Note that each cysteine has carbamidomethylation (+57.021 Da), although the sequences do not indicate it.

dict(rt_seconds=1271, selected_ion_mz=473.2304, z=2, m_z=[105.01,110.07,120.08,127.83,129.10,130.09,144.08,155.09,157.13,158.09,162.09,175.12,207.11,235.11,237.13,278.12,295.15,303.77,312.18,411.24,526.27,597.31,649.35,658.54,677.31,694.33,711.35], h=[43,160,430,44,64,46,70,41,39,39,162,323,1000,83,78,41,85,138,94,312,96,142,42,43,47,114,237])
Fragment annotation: 110.07 = H immonium, 120.08 = F immonium, 158.09 = y(1)-NH3, 175.12 = y(1), 207.11 = a(2), 235.11 = b(2), 237.13 = int. VH, 295.15 = y(2)-NH3, 312.18 = y(2), 411.24 = y(3), 526.27 = y(4), 597.31 = y(5), 694.33 = y(6)-NH3, 711.35 = y(6)
Hits:
#1 SFNADVHR - 0.99
Chemical formula: C40H60N14O13
Mass error: -0.2 ppm
Bonds covered: 6 of 7
Source protein: Large ribosomal subunit protein uL18 (RpL5, Q9W5R8)
Neutral mass: 944.446 Da
Order not fixed by the main ion series: S1-F2

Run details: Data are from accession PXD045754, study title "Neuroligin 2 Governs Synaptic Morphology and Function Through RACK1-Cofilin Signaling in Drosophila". Species: Drosophila melanogaster. Conditions of this sample: extract: affinity pull-down. The digest was prepared with trypsin. Acquisition: HCD on Q Exactive.